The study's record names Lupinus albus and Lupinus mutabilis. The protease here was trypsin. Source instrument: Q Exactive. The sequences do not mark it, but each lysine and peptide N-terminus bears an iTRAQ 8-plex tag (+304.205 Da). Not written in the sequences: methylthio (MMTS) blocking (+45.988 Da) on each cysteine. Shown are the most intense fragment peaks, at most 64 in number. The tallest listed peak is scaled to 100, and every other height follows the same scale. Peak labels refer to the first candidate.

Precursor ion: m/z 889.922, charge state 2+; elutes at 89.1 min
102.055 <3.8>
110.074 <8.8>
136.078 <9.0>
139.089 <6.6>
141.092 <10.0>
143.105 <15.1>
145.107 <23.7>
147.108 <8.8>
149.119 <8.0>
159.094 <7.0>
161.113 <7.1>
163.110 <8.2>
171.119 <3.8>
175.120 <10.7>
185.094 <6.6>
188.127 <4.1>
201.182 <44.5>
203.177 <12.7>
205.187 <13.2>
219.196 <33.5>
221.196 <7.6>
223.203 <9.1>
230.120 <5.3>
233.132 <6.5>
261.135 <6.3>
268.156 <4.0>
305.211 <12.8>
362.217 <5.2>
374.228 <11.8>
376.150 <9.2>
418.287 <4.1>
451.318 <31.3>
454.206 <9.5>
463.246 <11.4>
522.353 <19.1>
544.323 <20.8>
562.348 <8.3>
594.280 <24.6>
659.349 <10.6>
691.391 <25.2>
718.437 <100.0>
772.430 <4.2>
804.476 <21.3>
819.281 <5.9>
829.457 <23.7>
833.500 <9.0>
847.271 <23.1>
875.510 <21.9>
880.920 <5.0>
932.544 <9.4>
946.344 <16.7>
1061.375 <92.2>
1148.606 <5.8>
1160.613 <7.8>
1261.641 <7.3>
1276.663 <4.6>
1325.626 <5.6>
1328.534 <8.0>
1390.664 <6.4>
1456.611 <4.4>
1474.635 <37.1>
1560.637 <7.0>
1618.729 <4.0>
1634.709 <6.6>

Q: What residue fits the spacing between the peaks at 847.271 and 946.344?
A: It works out to 99.073, which fits valine (V) (residue mass 99.068).

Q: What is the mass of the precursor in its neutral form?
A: 1777.829 Da = 2 × (m/z − 1.00728).

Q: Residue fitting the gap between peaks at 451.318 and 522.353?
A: Gap 71.035: alanine (A), residue mass 71.037.

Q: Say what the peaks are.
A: [(451.318, "y1"), (522.353, "y2"), (833.500, "y5"), (1325.626, "y9"), (454.206, "b1"), (847.271, "b4"), (946.344, "b5"), (1061.375, "b6"), (1328.534, "b9"), (819.281, "a4"), (880.920, "prec-H2O++"), (102.055, "Imm-E"), (305.211, "intact tag")]

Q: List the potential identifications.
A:
1. CCDEVDPVAK (prob. 0.99)

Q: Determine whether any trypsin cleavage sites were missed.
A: It has none.

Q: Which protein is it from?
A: shikimate dehydrogenase (NADP(+)) (Lalb_Chr16g0383431, A0A6A4PCU9, Lupinus albus), residues 378 to 387; number of other genes with the same peptide: 2.

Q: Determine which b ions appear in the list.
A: b1, b4, b5, b6 and b9.